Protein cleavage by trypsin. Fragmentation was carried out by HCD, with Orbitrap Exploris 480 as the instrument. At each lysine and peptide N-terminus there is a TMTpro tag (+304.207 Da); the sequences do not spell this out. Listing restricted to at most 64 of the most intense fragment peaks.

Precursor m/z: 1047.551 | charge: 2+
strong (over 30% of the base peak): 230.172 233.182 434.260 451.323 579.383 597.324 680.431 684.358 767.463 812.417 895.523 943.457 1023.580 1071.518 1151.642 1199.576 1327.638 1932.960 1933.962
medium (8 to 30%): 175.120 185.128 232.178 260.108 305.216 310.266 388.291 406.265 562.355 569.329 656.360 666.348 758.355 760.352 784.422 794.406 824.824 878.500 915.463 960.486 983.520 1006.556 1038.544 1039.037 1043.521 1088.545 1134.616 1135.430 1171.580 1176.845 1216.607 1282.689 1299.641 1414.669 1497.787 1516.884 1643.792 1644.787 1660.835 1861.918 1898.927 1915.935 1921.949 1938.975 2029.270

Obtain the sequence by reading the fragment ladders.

Precursor: m/z 1047.551; charge: 2+; neutral mass: 2093.087 Da.

Reading the y ions from the C-terminus, with water plus a proton (19.018) as the start:
y1 451.323: +432.305 = K(+304.21)
y2 579.383: +128.060 = Q
y3 680.431: +101.048 = T
y4 767.463: +87.032 = S
y5 895.523: +128.060 = Q
y6 1023.580: +128.057 = Q
y7 1151.642: +128.062 = Q
y8 1282.689: +131.047 = M
y10 1497.787: +215.098 = a gap consistent with N + T, or Q + S
y11 1660.835: +163.048 = Y
Step from the final y ion to the whole peptide (MH+): 433.26 = E with the terminal +304.21

b ladder, starting at 1.007 for a proton, read from the N-terminus:
b1 434.260: +433.253 = E with the terminal +304.21
b2 597.324: +163.064 = Y
b3 684.358: +87.034 = S
b4 812.417: +128.059 = Q
b5 943.457: +131.040 = M
b6 1071.518: +128.061 = Q
b7 1199.576: +128.058 = Q
b8 1327.638: +128.062 = Q
b9 1414.669: +87.031 = S
Subtract the last b ion from the whole peptide (MH+, less water): 661.42 = a stretch of undetermined residues

Sequence matched: EYSQMQQQSTQK (theoretical mass 2093.071 Da).

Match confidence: high, 99%
Fragment assignments: 451.323 -> y1+, 579.383 -> y2+, 680.431 -> y3+, 767.463 -> y4+, 895.523 -> y5+, 1023.580 -> y6+, 1151.642 -> y7+, 1282.689 -> y8+, 1497.787 -> y10+, 1660.835 -> y11+, 434.260 -> b1+, 597.324 -> b2+, 684.358 -> b3+, 812.417 -> b4+, 943.457 -> b5+, 1071.518 -> b6+, 1199.576 -> b7+, 1327.638 -> b8+, 1414.669 -> b9+, 562.355 -> y2-NH3+, 878.500 -> y5-NH3+, 1006.556 -> y6-NH3+, 1134.616 -> y7-NH3+, 666.348 -> b3-H2O+, 794.406 -> b4-H2O+, 406.265 -> a1+, 569.329 -> a2+, 656.360 -> a3+, 784.422 -> a4+, 915.463 -> a5+, 1043.521 -> a6+, 1171.580 -> a7+, 1299.641 -> a8+, 1038.544 -> precursor-H2O++, 1039.037 -> precursor-NH3++, 260.108 -> internal-QM, 305.216 -> cleaved tag